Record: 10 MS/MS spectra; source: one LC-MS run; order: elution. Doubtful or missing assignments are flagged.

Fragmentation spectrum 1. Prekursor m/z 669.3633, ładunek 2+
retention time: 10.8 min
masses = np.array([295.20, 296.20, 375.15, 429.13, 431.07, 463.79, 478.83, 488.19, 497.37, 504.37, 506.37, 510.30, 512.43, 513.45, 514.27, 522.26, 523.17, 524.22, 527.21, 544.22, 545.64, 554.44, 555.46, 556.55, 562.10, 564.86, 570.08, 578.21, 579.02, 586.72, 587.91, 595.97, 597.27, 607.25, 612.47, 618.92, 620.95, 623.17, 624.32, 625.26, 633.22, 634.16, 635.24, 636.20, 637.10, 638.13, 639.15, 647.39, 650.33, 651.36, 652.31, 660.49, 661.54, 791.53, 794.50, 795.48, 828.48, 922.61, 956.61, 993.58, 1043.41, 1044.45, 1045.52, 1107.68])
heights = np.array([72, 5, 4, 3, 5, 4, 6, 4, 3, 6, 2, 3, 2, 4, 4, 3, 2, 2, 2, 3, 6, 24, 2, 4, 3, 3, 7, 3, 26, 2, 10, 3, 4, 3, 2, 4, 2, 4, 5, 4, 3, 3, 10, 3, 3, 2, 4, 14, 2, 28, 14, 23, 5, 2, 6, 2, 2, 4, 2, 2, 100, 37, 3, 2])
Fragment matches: 295.20 is y2, 510.30 is y4, 527.21 is b5-NH3, 544.22 is b5, 554.44 is y9++, 579.02 is b10++, 660.49 is precursor-H2O++, 794.50 is y6, 795.48 is y6 M+1, 828.48 is b7, 922.61 is y7, 956.61 is b8, 993.58 is y8, 1043.41 is b9, 1044.45 is b9 M+1, 1107.68 is y9
Plausible peptides:
- TENAQKRKSLY, probability 0.99
Calculated mass: 1336.7099 Da
Observed mass: 1336.712 Da
Residues the ladder does not order: T1-E2, K6-R7

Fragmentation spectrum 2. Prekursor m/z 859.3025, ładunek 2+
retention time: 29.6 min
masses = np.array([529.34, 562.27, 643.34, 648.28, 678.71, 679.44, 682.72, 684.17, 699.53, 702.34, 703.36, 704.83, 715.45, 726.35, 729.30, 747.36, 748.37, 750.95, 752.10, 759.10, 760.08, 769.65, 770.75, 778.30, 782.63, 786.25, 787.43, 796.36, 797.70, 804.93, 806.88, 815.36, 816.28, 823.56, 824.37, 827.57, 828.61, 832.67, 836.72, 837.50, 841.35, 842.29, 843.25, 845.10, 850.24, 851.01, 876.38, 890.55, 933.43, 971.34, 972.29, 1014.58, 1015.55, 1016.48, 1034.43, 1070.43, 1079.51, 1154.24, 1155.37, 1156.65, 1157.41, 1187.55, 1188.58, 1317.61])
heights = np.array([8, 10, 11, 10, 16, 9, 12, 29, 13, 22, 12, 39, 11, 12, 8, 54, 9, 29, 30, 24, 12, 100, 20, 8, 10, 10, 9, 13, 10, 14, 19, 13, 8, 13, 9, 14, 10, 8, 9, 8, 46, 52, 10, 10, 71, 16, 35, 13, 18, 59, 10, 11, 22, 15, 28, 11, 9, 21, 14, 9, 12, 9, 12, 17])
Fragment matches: 648.28 is b6, 684.17 is y5, 729.30 is b7-H2O, 747.36 is b7, 748.37 is b7 M+1, 842.29 is y7, 843.25 is y7 M+1, 850.24 is precursor-H2O++, 876.38 is b8, 933.43 is b9, 971.34 is y8, 972.29 is y8 M+1, 1034.43 is b10, 1070.43 is y9, 1157.41 is y10
Plausible peptides:
- C(cam)TDPSSVEGTC(cam)EEC(cam)S, probability 0.90
Calculated mass: 1716.5913 Da
Observed mass: 1716.590 Da
Residues the ladder does not order: C1-S5, C11-S15

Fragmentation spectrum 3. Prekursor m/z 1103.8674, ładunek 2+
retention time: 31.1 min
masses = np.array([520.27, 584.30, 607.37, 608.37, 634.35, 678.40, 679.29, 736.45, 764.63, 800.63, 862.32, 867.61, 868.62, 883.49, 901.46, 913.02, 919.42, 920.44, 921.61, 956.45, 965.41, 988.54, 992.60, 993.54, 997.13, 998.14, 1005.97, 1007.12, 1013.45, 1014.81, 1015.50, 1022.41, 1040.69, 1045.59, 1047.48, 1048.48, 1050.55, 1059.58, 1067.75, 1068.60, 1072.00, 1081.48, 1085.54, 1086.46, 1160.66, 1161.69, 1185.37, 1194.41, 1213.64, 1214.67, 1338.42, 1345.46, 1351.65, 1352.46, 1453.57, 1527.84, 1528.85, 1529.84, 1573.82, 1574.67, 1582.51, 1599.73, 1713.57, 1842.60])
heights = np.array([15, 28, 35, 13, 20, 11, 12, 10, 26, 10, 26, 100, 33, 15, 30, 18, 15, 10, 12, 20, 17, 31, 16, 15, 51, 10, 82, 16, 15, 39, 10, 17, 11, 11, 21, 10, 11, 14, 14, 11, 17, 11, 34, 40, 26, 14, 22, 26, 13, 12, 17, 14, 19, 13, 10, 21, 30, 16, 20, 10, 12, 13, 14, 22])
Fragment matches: 862.32 is b7, 956.45 is y8, 965.41 is b17++, 1005.97 is b18-H2O++, 1013.45 is y9, 1014.81 is b18++, 1022.41 is b8, 1185.37 is y11, 1194.41 is b10, 1338.42 is b12, 1345.46 is y12, 1453.57 is b13, 1582.51 is b14, 1713.57 is b15, 1842.60 is b16
Plausible peptides:
- KC(cam)DNDNDC(cam)GDGSDEMESVC(cam), probability 0.99
Calculated mass: 2205.7191 Da
Observed mass: 2205.720 Da
Residues the ladder does not order: K1-D7, G9-D10

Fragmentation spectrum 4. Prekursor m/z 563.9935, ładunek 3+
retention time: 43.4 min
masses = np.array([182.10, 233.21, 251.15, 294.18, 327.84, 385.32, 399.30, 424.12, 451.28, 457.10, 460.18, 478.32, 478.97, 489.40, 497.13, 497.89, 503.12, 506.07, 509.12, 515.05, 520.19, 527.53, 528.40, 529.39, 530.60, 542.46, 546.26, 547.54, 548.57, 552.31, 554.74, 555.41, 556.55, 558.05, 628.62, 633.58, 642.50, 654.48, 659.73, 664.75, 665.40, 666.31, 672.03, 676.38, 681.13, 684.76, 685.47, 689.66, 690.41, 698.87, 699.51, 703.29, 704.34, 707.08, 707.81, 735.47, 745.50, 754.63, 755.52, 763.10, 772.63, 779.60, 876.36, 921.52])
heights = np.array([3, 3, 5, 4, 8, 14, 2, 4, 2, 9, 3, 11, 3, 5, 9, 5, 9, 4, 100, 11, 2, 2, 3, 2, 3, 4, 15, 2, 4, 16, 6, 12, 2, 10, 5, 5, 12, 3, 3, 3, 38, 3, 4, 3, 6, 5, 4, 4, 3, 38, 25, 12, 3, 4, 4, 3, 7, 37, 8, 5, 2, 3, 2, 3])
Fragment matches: 294.18 is y2, 385.32 is b6++, 478.32 is b8++, 509.12 is b13+++, 542.46 is b9++, 558.05 is precursor-H2O+++, 642.50 is b11++, 698.87 is b12++, 735.47 is y6, 763.10 is b13++, 921.52 is y8
Plausible peptides:
- IRIRDDADKTVIKF, probability 0.99
Calculated mass: 1688.9574 Da
Observed mass: 1688.959 Da
Residues the ladder does not order: I1-D6, A7-D8, T10-V11

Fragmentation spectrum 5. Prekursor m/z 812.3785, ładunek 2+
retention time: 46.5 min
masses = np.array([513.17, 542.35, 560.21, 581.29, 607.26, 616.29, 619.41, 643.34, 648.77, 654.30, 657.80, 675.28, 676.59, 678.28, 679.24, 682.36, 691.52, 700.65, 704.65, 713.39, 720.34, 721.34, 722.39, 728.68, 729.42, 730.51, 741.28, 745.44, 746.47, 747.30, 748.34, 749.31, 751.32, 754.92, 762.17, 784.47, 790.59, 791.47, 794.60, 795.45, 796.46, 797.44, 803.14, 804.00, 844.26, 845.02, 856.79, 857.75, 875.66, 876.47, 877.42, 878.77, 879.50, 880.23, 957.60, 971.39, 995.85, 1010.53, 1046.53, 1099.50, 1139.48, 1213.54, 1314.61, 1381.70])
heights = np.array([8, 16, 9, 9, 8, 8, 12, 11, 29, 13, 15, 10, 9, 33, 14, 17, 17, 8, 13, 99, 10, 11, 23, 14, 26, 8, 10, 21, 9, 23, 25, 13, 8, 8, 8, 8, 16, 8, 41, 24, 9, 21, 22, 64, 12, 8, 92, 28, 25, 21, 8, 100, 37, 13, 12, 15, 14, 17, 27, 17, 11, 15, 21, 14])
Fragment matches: 619.41 is y7, 691.52 is y14++, 729.42 is b7, 730.51 is b7 M+1, 748.34 is y8, 749.31 is y8 M+1, 1010.53 is y10, 1139.48 is y11, 1381.70 is y14
Plausible peptides:
- LEGGQEDFESSGAGKI, probability 0.85
- other, probability 0.15
Calculated mass: 1622.7424 Da
Observed mass: 1622.742 Da
Residues the ladder does not order: L1-E2, G3-Q5, S10-I16

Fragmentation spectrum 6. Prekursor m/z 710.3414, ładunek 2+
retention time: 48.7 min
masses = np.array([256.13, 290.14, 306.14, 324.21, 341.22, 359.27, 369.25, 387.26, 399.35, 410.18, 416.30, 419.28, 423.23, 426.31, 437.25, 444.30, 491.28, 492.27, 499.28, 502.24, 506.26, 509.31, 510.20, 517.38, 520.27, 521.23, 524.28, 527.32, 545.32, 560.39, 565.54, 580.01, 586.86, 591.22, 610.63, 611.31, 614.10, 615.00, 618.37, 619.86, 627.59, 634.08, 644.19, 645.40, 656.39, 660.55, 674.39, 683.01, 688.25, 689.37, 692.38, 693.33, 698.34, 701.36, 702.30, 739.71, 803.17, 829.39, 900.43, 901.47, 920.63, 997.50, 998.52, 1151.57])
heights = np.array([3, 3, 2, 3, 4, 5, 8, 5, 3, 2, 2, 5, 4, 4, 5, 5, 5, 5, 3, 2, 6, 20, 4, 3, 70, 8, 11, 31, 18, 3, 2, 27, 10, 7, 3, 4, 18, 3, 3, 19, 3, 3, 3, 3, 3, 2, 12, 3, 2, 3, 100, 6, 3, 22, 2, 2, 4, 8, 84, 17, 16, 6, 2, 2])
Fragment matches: 256.13 is b2, 423.23 is y4, 502.24 is y5-H2O, 520.27 is y5, 521.23 is y5 M+1, 591.22 is y6, 619.86 is b12++, 701.36 is precursor-H2O++, 829.39 is b7, 900.43 is b8, 901.47 is b8 M+1, 997.50 is b9, 998.52 is b9 M+1, 1151.57 is b11
Plausible peptides:
- RVN(deam)LSEEAPPGSY, probability 0.95
Calculated mass: 1418.6678 Da
Observed mass: 1418.668 Da
Residues the ladder does not order: R1-V2, N3-E7, P10-G11

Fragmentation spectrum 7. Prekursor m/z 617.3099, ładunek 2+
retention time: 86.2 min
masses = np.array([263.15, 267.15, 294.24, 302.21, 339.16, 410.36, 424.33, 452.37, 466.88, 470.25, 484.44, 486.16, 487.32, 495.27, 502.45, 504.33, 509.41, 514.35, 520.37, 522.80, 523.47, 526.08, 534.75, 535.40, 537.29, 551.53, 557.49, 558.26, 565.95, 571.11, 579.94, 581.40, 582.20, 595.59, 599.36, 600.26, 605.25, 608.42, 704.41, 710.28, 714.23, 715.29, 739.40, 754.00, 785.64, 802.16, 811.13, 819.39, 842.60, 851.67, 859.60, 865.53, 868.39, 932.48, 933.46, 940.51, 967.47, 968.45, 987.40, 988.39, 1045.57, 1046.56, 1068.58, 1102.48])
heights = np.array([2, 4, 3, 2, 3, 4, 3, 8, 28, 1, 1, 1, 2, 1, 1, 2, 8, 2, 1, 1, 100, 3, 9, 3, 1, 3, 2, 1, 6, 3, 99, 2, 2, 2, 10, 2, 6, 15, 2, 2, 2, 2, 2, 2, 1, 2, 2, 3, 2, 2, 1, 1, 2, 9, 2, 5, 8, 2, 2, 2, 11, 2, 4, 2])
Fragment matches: 267.15 is y2, 410.36 is b5, 581.40 is b7, 608.42 is precursor-H2O++, 967.47 is b11, 968.45 is b11 M+1, 1068.58 is b12
Plausible peptides:
- AAGPLNGASEVTF, probability 0.90
Calculated mass: 1232.6037 Da
Observed mass: 1232.605 Da
Residues the ladder does not order: A1-L5, N6-G7, A8-V11

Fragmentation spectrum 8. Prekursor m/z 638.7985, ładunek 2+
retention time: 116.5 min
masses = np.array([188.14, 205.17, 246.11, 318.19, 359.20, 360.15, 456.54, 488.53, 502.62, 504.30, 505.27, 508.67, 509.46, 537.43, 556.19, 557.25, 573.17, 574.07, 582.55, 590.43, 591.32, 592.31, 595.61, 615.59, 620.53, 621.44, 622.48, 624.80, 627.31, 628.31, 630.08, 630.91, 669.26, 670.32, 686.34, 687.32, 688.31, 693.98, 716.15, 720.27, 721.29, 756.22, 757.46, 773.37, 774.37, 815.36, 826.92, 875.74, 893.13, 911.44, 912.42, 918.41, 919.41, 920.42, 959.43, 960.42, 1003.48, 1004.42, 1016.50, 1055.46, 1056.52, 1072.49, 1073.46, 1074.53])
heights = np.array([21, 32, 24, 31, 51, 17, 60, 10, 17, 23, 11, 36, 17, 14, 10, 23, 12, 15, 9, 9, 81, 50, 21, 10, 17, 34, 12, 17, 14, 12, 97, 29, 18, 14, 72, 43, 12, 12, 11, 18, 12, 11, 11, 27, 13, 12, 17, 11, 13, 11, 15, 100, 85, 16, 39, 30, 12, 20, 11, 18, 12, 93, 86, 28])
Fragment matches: 205.17 is y1, 246.11 is b2, 318.19 is y2, 359.20 is b3, 360.15 is b3 M+1, 504.30 is y4, 505.27 is y4 M+1, 557.25 is b5, 591.32 is y5, 630.08 is precursor-H2O++, 669.26 is b6-NH3, 686.34 is b6, 720.27 is y6, 773.37 is b7, 774.37 is b7 M+1, 918.41 is y8, 959.43 is b9, 960.42 is b9 M+1, 1055.46 is b10-NH3, 1056.52 is b10-NH3 M+1, 1072.49 is b10
Plausible peptides:
- MNLPTESGELW, probability 0.99
Calculated mass: 1275.5805 Da
Observed mass: 1275.582 Da
Residues the ladder does not order: M1-N2, P4-T5, G8-E9

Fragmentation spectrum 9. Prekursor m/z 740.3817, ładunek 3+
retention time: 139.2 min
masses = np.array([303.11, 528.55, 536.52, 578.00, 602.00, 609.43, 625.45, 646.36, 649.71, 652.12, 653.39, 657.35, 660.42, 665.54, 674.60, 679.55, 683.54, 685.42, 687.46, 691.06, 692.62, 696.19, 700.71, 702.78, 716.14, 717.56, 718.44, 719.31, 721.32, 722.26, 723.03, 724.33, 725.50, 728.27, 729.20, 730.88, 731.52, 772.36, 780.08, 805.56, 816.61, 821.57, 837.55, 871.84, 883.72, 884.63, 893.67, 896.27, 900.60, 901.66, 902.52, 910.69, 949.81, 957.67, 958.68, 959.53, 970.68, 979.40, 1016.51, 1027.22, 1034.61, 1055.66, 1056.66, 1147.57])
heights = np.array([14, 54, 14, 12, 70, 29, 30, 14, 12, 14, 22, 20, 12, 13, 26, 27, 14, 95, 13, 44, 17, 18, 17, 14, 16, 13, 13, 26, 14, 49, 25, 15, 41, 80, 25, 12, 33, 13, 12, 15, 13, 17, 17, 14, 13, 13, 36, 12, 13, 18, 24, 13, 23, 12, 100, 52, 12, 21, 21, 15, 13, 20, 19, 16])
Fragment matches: 303.11 is y2, 536.52 is y9++, 602.00 is y10++, 657.35 is y5, 685.42 is b18+++, 716.14 is y12++, 721.32 is y18+++, 772.36 is y6, 893.67 is y15++, 901.66 is y7, 957.67 is y16++, 958.68 is b17++ or y8, 1016.51 is b9, 1027.22 is b18++, 1147.57 is b10
Plausible peptides:
- GSC(cam)KLIEEVMIGEDKLIHF selected as M+1, probability 0.99
Calculated mass: 2217.1174 Da
Observed mass: 2218.123 Da (M+1 peak)
Residues the ladder does not order: S2-C3, L5-E7, E8-V9, I11-G12, K15-I17

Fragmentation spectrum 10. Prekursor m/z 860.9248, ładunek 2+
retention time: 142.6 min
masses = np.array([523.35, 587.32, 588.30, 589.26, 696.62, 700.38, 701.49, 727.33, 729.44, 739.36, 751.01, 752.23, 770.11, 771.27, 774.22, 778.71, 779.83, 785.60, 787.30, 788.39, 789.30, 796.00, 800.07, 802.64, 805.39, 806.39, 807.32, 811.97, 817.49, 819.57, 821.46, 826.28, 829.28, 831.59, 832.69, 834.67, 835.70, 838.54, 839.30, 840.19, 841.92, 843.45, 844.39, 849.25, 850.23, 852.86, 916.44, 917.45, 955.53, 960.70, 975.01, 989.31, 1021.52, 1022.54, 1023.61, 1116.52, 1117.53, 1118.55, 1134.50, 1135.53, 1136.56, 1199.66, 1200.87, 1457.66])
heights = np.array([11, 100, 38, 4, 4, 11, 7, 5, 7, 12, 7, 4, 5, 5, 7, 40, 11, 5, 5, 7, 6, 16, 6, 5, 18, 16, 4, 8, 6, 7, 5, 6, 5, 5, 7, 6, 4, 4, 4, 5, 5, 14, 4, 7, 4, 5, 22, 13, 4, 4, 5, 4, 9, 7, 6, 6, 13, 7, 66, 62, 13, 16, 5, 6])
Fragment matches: 587.32 is y5, 588.30 is y5 M+1, 700.38 is y6, 787.30 is b7-H2O, 788.39 is b7-NH3, 805.39 is b7, 916.44 is y8, 917.45 is y8 M+1, 1021.52 is b9, 1022.54 is b9 M+1, 1116.52 is b10-H2O, 1117.53 is b10-NH3, 1118.55 is b10-NH3 M+1, 1134.50 is b10
Plausible peptides:
- FLDSN(deam)NISELPPQVF, probability 0.55
- FLDSNN(deam)ISELPPQVF, probability 0.30
- other, probability 0.15
Observed mass: 1719.835 Da

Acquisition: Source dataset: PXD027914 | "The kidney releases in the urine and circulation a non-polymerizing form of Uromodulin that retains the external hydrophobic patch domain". The material is from Homo sapiens. Recorded for this sample: method: Orbitrap Fusion Lumos, chymotrypsin digest, CID. Protease: chymotrypsin. Frag. method: CID. The fragment scans are low resolution (about ±0.5 m/z).